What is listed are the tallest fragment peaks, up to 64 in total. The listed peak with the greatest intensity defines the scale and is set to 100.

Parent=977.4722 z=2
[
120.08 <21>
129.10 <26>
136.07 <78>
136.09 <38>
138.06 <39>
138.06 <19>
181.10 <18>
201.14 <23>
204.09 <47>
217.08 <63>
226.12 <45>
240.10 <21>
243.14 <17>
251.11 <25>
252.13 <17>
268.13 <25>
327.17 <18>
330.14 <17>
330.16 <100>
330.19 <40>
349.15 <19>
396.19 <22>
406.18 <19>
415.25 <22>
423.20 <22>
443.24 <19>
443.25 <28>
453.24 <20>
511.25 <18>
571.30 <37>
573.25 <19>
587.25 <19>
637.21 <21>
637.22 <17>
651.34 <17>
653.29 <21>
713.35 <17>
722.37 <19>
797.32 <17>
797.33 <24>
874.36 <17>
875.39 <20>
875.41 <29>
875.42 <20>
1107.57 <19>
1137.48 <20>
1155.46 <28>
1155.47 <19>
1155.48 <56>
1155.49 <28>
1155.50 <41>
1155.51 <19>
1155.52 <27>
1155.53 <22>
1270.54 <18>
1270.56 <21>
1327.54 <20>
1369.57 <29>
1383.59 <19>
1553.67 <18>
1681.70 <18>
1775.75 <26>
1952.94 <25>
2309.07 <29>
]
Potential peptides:
1. TDLLQIDPNFGSKEDFD	0.90
Modified residues: none | Elemental formula: C86H128N20O32 | Calculated mass: 1952.9004 Da | Matched intensity: 21% | Bond coverage: 8 of 16 | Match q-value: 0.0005 | Taxon: Homo sapiens | Order not shown by the fragments: T1-D2, P8-F10, G11-S12, K13-D17
Marked peaks:
| m/z | ion |
|---|---|
| 330.16 | b_3 |
| 217.08 | b_2 |
| 571.30 | b_5 |
| 443.25 | b_4 |
| 1155.49 | y_10 |
| 797.33 | y_7 |
| 653.29 | y_5 |
| 1137.48 | y_10-H2O |
| 1383.59 | y_12 |
| 1270.54 | y_11 |

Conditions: In terms of species, the sample is from Homo sapiens. Recorded for this sample: run type: fraction series; strain: IHW09090; material: HLA-homozygous B lymphoblastoid cells; medium: RPMI with 15% fetal bovine serum and sodium pyruvate; extract: HLA-DQ-bound peptides (SPVL3 antibody affinity eluate); fraction: RP-HPLC fraction 24. These are peptides measured without any protease digest. Spectra were acquired on TripleTOF 5600.